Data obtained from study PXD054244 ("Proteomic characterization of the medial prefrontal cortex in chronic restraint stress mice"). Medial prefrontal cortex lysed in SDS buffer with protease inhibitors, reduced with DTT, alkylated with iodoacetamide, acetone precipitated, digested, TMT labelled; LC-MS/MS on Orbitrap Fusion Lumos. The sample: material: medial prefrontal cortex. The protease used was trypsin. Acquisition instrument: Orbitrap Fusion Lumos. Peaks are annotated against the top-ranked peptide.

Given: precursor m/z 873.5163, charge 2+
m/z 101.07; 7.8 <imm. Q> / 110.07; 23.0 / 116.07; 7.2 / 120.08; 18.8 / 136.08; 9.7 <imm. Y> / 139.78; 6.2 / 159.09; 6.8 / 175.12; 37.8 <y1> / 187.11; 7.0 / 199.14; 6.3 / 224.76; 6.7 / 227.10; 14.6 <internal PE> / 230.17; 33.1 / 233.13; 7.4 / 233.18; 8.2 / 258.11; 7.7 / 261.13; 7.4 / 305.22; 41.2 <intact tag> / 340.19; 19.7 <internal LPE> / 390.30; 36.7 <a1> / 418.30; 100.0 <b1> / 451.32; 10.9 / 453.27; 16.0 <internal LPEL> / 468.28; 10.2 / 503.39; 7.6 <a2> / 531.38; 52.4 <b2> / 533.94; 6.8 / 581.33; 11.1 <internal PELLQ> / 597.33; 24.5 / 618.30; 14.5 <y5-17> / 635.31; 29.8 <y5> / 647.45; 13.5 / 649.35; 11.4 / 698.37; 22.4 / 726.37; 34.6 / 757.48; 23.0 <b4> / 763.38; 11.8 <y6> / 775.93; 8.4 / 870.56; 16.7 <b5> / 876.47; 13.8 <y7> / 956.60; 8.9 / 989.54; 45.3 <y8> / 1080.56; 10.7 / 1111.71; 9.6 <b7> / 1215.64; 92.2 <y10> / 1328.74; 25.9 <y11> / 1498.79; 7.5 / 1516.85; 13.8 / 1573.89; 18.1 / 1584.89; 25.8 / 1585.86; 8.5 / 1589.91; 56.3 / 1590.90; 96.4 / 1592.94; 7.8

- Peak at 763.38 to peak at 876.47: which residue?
  For a gap of 113.09, the match is leucine or isoleucine (L/I), with residue mass 113.08.

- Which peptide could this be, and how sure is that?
  - [+304.2071]-LLPELLQPYAER 0.99

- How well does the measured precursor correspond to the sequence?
  Compared with the calculated m/z (873.5097), the error amounts to +7.6 ppm.

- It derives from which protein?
  Bifunctional coenzyme A synthase (Coasy, Q9DBL7), residues 235 to 246.